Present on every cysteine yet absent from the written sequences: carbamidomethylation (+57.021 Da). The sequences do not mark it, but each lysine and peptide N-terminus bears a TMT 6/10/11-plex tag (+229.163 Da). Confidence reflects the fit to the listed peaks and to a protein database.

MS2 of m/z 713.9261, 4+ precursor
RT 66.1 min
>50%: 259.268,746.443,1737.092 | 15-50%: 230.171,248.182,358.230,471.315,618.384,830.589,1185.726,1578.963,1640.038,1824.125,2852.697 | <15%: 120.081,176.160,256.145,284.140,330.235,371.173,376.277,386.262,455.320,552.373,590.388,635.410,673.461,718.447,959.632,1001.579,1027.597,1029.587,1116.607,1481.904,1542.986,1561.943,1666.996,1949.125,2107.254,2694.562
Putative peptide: QLFQPWSPPKPEEPKK (confident, 99%)
Modifications: only the fixed ones
Mass error: -0.7 ppm
Backbone bonds with an ion: 12 of 15
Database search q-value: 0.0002
Species: Bacillus subtilis
Measured neutral mass: 2851.675 Da
Order taken from the database: P5-W6, P11-E12, P14-K15
Assigned peaks:
376.277,y1 +K
830.589,y3 +PK
959.632,y4 +E
1185.726,y6 +PE
1542.986,y7 +K
1640.038,y8 +P
1737.092,y9 +P
1824.125,y10 +S
2107.254,y12 +PW
358.230,b1 +Q
471.315,b2 +L
618.384,b3 +F
746.443,b4 +Q
1116.607,b7 +PWS
330.235,a1
590.388,a3
718.447,a4
2852.697,p
256.145,int. PW-CO
284.140,int. PW
371.173,int. PWS
455.320,int. PK
552.373,int. PPK
120.081,immonium F
230.171,whole tag

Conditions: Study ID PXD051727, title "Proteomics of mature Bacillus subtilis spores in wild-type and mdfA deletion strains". The sample is from Bacillus subtilis PY79. Conditions of this sample: strain: PY79; material: mature spores; extract: high pH reversed-phase peptide fraction; fraction: 8. Digestion of the proteins employed trypsin. MS/MS acquired on Orbitrap Fusion.